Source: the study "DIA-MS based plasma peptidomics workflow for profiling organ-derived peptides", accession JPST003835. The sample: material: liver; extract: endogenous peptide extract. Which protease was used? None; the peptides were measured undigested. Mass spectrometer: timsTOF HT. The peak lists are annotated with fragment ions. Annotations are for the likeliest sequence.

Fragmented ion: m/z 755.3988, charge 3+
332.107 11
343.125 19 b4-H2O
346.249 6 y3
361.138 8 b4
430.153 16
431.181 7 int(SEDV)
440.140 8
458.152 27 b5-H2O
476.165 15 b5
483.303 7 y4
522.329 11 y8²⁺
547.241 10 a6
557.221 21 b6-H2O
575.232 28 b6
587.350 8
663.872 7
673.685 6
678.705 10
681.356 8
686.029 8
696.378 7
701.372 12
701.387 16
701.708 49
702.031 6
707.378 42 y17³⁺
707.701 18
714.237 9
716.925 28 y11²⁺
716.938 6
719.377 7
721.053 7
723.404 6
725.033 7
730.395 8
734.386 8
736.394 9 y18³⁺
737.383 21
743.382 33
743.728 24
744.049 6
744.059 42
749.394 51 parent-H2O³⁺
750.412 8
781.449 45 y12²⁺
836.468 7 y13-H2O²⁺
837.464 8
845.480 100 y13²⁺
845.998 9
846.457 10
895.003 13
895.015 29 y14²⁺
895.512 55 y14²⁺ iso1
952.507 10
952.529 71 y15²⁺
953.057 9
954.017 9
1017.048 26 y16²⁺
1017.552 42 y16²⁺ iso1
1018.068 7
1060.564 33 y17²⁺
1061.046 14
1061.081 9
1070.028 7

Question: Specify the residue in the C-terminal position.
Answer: Lysine, symbol K.

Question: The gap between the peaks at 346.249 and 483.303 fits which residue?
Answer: The observed gap, 137.054, agrees with the residue mass of histidine (H), 137.059.

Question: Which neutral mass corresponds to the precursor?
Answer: 2263.175 Da, which is the difference m/z − 1.00728 multiplied by 3.

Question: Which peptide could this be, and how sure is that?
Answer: GSSEDVQEFLEIYRKHKAK - 99%